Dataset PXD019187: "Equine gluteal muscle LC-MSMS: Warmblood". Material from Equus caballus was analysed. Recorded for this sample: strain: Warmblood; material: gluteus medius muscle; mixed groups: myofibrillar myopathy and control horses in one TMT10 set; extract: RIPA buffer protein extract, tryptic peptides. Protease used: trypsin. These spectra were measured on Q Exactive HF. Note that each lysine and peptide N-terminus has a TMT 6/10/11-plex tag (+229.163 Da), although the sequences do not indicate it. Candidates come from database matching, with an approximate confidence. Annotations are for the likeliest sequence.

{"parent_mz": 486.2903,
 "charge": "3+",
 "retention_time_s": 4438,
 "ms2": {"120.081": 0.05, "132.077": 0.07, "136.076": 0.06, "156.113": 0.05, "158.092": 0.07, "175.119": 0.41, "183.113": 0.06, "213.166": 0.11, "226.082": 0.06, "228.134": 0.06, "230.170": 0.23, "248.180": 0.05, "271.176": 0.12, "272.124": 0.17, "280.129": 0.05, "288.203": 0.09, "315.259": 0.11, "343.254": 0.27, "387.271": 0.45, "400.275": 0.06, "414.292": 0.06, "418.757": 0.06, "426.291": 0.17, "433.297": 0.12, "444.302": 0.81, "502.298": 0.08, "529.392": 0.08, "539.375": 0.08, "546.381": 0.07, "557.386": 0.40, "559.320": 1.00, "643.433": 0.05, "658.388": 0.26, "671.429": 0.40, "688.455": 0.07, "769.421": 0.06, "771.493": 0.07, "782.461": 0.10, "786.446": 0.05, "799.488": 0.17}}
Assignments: 175.119: y1, 288.203: y2, 387.271: y3, 502.298: y4, 559.320: y5, 658.388: y6, 786.446: y7, 343.254: b1, 444.302: b2, 557.386: b3, 671.429: b4, 799.488: b5, 158.092: y1-17, 271.176: y2-17, 769.421: y7-17, 426.291: b2-18, 539.375: b3-18, 782.461: b5-17, 315.259: a1, 529.392: a3, 643.433: a4, 771.493: a5, 228.134: int LN, 272.124: int VGD, 230.170: whole tag
Best match: ITLNQVGDVLR - confident, 99%
Calculated mass: 1455.8612 Da; Explained intensity: 85%; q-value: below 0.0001; Precursor neutral mass: 1455.849 Da